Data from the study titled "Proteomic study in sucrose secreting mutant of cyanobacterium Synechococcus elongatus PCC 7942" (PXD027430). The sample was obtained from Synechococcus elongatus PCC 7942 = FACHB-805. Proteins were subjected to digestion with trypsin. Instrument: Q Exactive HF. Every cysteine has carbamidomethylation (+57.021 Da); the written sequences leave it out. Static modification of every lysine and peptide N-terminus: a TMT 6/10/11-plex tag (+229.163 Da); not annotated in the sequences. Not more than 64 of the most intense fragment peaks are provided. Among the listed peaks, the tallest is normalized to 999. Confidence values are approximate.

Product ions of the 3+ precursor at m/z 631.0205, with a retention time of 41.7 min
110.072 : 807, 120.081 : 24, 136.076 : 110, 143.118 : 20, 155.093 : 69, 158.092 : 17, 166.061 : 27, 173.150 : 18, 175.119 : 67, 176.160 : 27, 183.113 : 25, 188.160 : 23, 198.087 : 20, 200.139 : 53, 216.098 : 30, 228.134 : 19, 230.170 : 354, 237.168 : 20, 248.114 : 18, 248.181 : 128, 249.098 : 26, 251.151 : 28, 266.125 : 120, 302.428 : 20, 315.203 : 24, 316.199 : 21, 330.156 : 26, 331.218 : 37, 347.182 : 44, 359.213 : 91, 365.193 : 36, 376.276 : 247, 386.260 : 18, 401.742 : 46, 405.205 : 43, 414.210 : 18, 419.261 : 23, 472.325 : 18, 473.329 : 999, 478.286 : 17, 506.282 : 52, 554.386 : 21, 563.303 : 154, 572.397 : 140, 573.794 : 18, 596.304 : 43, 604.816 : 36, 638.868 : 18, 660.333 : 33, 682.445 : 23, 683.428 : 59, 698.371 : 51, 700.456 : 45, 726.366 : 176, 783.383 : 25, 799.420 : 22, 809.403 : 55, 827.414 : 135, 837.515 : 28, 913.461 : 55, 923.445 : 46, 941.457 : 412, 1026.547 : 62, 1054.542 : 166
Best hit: EFGYTNIHQVPK (0.99)
Molecular formula: C82[13C]8H137N19[15N]2O23
Precursor mass error: -0.5 ppm
Intensity explained: 85%
Protein: Large ribosomal subunit protein uL5 (rplE, Q31L19)
Species: Synechococcus elongatus
Observed mass: 1890.040 Da
Order not shown by the fragments: none
Assigned peaks: 110.072 (imm. H); 120.081 (imm. F); 136.076 (imm. Y); 198.087 (int TN-H2O); 200.139 (int NI-CO); 216.098 (int TN); 228.134 (int NI); 230.170 (tag ion); 237.168 (y2 2+); 251.151 (int IH); 266.125 (int HQ); 331.218 (a1); 359.213 (b1); 365.193 (int NIH); 376.276 (y1); 419.261 (y5 2+); 473.329 (y2); 478.286 (a2); 506.282 (b2); 554.386 (y3-H2O); 563.303 (b3); 572.397 (y3); 596.304 (b8 2+); 660.333 (b9 2+); 682.445 (y4-H2O); 683.428 (y4-NH3); 698.371 (a4); 700.456 (y4); 726.366 (b4); 799.420 (a5); 809.403 (b5-H2O); 827.414 (b5); 837.515 (y5); 913.461 (a6); 923.445 (b6-H2O); 941.457 (b6); 1026.547 (a7); 1054.542 (b7)